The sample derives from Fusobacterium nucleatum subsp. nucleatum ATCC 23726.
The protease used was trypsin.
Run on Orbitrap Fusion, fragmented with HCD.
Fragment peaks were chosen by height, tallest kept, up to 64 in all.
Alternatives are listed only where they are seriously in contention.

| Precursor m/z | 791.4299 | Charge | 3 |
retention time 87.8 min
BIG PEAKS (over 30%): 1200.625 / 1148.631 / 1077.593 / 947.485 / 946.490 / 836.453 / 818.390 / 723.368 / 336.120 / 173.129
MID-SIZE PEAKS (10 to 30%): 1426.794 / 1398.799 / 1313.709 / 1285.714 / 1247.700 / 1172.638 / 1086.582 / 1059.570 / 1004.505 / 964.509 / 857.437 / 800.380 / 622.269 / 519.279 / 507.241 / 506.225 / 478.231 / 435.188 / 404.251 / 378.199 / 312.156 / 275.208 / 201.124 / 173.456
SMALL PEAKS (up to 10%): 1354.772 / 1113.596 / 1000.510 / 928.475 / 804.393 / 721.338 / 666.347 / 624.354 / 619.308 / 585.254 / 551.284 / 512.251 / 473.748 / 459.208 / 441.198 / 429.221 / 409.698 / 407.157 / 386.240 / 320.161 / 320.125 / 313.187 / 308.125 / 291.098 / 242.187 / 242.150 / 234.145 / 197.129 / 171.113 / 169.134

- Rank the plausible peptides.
  TVEEIERFPVIIKPVDEGSSK - 99%

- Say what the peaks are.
  234.15  y2
378.20  y4
507.24  y5
622.27  y6
721.34  y7
818.39  y8
409.70  y8++
946.49  y9
473.75  y9++
1059.57  y10
1086.58  y19++
201.12  b2
459.21  b4
857.44  b7
429.22  b7++
1004.51  b8
551.28  b9++
1200.63  b10
1313.71  b11
1426.79  b12
1113.60  b20++
800.38  y8-H2O
928.48  y9-H2O
312.16  b3-H2O
441.20  b4-H2O
173.13  a2
1172.64  a10
1285.71  a11
1398.80  a12
169.13  PV-CO internal
197.13  PV internal
242.19  IK internal
585.25  PVDEGS internal
947.49  y9 isotope
Apparently also in the isolation window: DGYVALQLGFDEKK/2 at m/z 791.91, with y2 275.21, b3 336.12, y3 404.25, b4 435.19, b5 506.23, y4 519.28, b6 619.31, y5 666.35, y6 723.37, y7 836.45, y8 964.51, y9 1077.59, y10 1148.63, y11 1247.70